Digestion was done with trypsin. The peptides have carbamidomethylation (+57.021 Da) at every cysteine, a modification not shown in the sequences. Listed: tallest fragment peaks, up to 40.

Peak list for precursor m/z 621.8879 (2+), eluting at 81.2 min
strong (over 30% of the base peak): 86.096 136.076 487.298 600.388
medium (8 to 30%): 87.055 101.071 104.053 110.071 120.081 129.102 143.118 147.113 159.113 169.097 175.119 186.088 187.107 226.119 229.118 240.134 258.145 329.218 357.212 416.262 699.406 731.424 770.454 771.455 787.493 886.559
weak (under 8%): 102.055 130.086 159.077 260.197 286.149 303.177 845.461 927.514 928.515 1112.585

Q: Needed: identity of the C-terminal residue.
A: Lysine, K.

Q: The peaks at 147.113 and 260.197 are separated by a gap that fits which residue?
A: Gap 113.084: leucine or isoleucine (L/I), residue mass 113.084.

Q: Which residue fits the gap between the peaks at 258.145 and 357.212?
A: The step is 99.067; valine (V) has residue mass 99.068 and matches it.

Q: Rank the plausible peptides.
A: VSAVVESVVILK - almost certain, 99%

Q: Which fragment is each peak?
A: 147.113 (y1), 260.197 (y2), 787.493 (y7), 886.559 (y8), 187.107 (b2), 258.145 (b3), 357.212 (b4), 129.102 (y1-H2O), 130.086 (y1-NH3), 169.097 (b2-H2O), 240.134 (b3-H2O), 159.113 (a2), 329.218 (a4), 86.096 (immonium L/I), 102.055 (immonium E)

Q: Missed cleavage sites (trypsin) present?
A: Zero.

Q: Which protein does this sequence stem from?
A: Periplasmic protein (HGK51_03995, A0ABD7CCL4, Helicobacter pylori), residues 86 to 97 (other genes whose proteins hold it: 22).